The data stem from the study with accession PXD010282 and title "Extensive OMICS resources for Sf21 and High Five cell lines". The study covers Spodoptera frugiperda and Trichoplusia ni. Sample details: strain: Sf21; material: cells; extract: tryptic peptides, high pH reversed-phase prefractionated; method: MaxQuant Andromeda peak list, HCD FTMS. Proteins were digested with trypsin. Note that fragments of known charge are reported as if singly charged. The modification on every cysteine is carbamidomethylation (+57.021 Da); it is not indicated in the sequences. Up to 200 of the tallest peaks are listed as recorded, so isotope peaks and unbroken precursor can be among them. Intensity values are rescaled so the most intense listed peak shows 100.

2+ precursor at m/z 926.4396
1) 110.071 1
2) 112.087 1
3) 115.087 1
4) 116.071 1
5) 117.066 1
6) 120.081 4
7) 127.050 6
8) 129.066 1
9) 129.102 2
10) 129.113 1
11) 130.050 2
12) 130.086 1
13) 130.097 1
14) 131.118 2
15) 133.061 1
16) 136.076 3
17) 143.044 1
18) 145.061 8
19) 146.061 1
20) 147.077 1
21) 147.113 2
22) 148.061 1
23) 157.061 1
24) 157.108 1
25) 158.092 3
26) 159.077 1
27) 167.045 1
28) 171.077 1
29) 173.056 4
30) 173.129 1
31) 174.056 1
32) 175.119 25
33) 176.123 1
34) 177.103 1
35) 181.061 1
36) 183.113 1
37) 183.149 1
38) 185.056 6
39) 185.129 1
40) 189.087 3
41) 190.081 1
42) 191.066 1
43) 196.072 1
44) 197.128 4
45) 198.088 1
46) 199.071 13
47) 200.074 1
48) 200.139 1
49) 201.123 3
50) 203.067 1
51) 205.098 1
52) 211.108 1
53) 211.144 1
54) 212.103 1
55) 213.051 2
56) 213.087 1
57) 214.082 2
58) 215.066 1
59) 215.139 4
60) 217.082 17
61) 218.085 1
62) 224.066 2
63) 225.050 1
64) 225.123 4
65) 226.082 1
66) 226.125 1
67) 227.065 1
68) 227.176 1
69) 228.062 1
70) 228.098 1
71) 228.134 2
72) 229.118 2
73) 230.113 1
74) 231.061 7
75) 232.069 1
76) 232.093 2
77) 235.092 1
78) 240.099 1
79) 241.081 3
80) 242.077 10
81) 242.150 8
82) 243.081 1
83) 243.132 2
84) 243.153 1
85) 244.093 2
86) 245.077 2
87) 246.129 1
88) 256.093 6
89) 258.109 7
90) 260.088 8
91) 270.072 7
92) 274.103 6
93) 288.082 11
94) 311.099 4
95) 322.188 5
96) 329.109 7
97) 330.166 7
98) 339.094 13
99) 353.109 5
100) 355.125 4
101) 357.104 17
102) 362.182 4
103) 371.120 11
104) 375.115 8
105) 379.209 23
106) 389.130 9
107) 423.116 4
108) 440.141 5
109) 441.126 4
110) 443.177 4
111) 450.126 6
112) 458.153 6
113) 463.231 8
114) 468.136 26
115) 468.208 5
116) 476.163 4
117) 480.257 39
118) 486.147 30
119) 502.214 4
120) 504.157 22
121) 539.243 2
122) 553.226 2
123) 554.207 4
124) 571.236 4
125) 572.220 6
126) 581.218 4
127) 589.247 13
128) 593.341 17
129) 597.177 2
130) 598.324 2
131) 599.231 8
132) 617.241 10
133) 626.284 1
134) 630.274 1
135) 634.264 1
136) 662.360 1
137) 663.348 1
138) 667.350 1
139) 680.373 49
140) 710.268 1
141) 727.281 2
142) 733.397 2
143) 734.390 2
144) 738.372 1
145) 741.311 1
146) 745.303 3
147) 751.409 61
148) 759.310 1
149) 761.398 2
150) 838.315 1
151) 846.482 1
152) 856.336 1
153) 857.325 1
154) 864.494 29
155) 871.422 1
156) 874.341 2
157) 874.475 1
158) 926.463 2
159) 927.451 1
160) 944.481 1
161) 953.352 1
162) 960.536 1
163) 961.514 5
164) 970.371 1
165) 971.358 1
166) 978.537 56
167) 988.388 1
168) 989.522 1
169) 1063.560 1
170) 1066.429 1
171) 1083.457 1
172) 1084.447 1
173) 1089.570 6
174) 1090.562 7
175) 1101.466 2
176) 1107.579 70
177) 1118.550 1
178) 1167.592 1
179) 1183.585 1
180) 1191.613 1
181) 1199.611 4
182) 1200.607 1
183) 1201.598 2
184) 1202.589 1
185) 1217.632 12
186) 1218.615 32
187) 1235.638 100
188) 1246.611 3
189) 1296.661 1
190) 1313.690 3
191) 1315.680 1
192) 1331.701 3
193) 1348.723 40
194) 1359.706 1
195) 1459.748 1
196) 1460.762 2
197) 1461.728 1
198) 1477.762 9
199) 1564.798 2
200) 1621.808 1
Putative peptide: DDGSEIQENLASITGFR
Reliability: 99%
Other candidates: nothing close
Calculated mass: 1850.8646 Da | Error: +0.0 ppm | Intensity explained: 79% | Bond coverage: 15 of 16 | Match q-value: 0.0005 | From protein: Glutaredoxin-2, mitochondrial (LOC118272111, A0A2H1WWC3) | Organism: Spodoptera frugiperda | Neutral mass: 1850.865 Da | Order taken from the database: none
Peak annotations:
m/z 112.087: imm R-NH3
m/z 117.066: internal-GS-CO
m/z 120.081: imm F
m/z 127.050: internal-GS-H2O
m/z 129.113: imm R
m/z 145.061: internal-GS
m/z 157.108: y1-H2O
m/z 158.092: y1-NH3
m/z 159.077: internal-AS
m/z 173.056: internal-DG
m/z 173.129: internal-SI-CO
m/z 175.119: y1
m/z 176.123: y1 iso1
m/z 177.103: internal-GF-CO
m/z 183.113: internal-SI-H2O
m/z 185.129: internal-LA
m/z 189.087: internal-SE-CO
m/z 197.128: internal-IT-H2O
m/z 199.071: internal-SE-H2O
m/z 200.074: internal-SE-H2O iso1
m/z 200.139: internal-NL-CO
m/z 201.123: internal-SI
m/z 203.067: a2
m/z 205.098: internal-GF
m/z 213.051: b2-H2O
m/z 215.139: internal-IT
m/z 217.082: internal-SE
m/z 218.085: internal-SE iso1
m/z 225.123: internal-EI-H2O
m/z 226.082: internal-EN-H2O
m/z 226.125: internal-EI-H2O iso1
m/z 228.134: internal-NL
m/z 230.113: internal-QE-CO
m/z 231.061: b2
m/z 240.099: internal-QE-H2O
m/z 242.150: internal-IQ
m/z 243.132: internal-EI
m/z 243.153: internal-IQ iso1
m/z 244.093: internal-EN
m/z 256.093: internal-GSE-H2O
m/z 258.109: internal-QE
m/z 260.088: a3
m/z 270.072: b3-H2O
m/z 274.103: internal-GSE
m/z 288.082: b3
m/z 322.188: y2
m/z 330.166: internal-SEI
m/z 357.104: b4-H2O
m/z 362.182: y3-NH3
m/z 375.115: b4
m/z 379.209: y3
m/z 389.130: internal-DGSE
m/z 463.231: y4-NH3
m/z 476.163: a5
m/z 480.257: y4
m/z 486.147: b5-H2O
m/z 504.157: b5
m/z 589.247: a6
m/z 593.341: y5
m/z 599.231: b6-H2O
m/z 617.241: b6
m/z 662.360: y6-H2O
m/z 663.348: y6-NH3
m/z 680.373: y6
m/z 733.397: y7-H2O
m/z 734.390: y7-NH3
m/z 745.303: b7
m/z 751.409: y7
m/z 846.482: y8-H2O
m/z 856.336: b8-H2O
m/z 864.494: y8
m/z 874.341: b8
m/z 961.514: y9-NH3
m/z 970.371: b9-H2O
m/z 971.358: b9-NH3
m/z 978.537: y9
m/z 988.388: b9
m/z 1083.457: b10-H2O
m/z 1084.447: b10-NH3
m/z 1089.570: y10-H2O
m/z 1090.562: y10-NH3
m/z 1101.466: b10
m/z 1107.579: y10
m/z 1217.632: y11-H2O
m/z 1218.615: y11-NH3
m/z 1235.638: y11
m/z 1331.701: y12-NH3
m/z 1348.723: y12
m/z 1459.748: y13-H2O
m/z 1460.762: y13-H2O iso1
m/z 1477.762: y13
m/z 1564.798: y14
m/z 1621.808: y15